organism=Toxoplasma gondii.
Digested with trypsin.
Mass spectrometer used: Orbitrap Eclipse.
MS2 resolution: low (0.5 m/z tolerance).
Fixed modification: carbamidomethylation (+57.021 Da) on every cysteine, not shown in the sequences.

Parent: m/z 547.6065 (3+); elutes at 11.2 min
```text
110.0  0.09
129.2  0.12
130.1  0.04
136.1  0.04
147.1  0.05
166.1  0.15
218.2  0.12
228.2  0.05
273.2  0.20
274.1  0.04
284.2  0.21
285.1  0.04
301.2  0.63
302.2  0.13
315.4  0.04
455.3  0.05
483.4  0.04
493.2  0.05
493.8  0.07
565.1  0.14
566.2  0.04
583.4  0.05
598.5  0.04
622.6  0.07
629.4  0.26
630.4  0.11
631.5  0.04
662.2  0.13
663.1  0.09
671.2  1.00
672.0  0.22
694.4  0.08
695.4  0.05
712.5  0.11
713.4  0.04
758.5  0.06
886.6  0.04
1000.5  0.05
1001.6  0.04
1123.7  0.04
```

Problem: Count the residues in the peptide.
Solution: Its length is 14 residues.

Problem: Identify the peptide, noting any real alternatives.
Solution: YHPDKNKEPNAEAK 99%

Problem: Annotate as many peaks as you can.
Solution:
671.2	y12^2
301.2	b2
629.4	y6
284.2	b2-17
273.2	a2
565.1	y10^2
662.2	y12-18^2 or y12-17^2
129.2	y1-18
218.2	y2
630.4	y6+i
712.5	b12^2
110.0	imm. H
622.6	y11^2
758.5	y7
147.1	y1
1000.5	y9
886.6	y8
315.4	y6^2
1001.6	y9+i

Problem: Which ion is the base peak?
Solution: That's y12^2 at m/z 671.2, in other words the last 12 residues (PDKNKEPNAEAK), charge 2+.

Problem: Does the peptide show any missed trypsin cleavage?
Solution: Number missed: 2, directly after K5 and K7.

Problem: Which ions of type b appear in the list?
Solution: b2 and b12.

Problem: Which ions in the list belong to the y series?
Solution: y1, y2, y6, y7, y8, y9, y10, y11 and y12.